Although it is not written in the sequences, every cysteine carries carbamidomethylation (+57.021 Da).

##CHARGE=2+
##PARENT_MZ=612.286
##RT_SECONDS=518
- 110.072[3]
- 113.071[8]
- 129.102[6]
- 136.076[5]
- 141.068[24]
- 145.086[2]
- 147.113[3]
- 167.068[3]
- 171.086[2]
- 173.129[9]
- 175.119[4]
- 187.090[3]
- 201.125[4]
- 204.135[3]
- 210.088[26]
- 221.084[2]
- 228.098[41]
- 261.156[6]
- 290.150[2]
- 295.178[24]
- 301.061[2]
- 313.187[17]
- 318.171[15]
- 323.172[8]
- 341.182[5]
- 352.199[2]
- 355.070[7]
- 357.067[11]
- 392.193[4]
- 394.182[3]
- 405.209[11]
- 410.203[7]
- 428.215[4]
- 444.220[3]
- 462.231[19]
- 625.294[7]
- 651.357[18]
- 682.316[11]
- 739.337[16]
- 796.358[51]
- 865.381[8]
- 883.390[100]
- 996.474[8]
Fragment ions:
147.11	y(1) +K
204.14	y(2) +G
261.16	y(3) +G
405.21	y(5) +SG
462.23	y(6) +G
625.29	y(7) +Y
682.32	y(8) +G
739.34	y(9) +G
796.36	y(10) +G
883.39	y(11) +S
996.47	y(12) +I
141.07	b(2) +(+26)-GG
228.10	b(3) +S
341.18	b(4) +I
428.22	b(5) +S
129.10	y(1)-H2O
444.22	y(6)-H2O
865.38	y(11)-H2O
210.09	b(3)-H2O
323.17	b(4)-H2O
410.20	b(5)-H2O
113.07	a(2)
313.19	a(4)
173.13	internal-SI-CO
201.13	internal-SI
136.08	imm. Y
Proposed sequence: (+26)-GGSISGGGYGSGGGK
Chance of being right: 85%
Alternatives: anything else (15%)
Calculated mass: 1222.5578 Da; Share of listed intensity explained: 79%; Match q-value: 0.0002; Source protein: Keratin, type II cytoskeletal 2 epidermal (KRT2, P35908); Residues: 581-595; Protein's organism: Homo sapiens; Neutral mass: 1222.557 Da; Order taken from the database: G1-G2, S11-G12

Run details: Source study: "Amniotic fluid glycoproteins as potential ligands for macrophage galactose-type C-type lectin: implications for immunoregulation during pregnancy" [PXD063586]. Sample organism: Homo sapiens. Conditions of this sample: material: amniotic fluid. The digest was prepared with trypsin. Measured on Orbitrap Exploris 480.